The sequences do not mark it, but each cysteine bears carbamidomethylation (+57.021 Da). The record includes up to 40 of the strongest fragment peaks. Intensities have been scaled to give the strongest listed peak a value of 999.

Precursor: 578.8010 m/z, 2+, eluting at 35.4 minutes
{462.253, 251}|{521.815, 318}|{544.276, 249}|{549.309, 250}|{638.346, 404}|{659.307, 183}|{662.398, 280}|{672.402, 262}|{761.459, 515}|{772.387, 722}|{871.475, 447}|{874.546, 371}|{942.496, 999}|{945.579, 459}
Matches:
1) DVAVLDFSYK, probability 90%
Modified residues: none | Formula: C54H81N11O17 | Precursor error: +5.4 ppm | Explained intensity: 38% | Cleavages seen: 4 of 9 | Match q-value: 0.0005 | Order not shown by the fragments: D1-V2, A3-V4, F7-K10
Annotation: 544.276 y4 | 659.307 y5 | 772.387 y6 | 942.496 y8

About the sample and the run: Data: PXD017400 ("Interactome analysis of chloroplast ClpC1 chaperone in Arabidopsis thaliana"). The sample under study is from Arabidopsis thaliana. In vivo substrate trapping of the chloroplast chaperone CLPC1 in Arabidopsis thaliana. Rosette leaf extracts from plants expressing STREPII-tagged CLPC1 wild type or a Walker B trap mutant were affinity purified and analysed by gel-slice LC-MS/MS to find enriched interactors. The sample: material: rosette leaf, StrepTactin affinity eluate. Protease: trypsin. Tandem mass spectra were obtained on Q Exactive.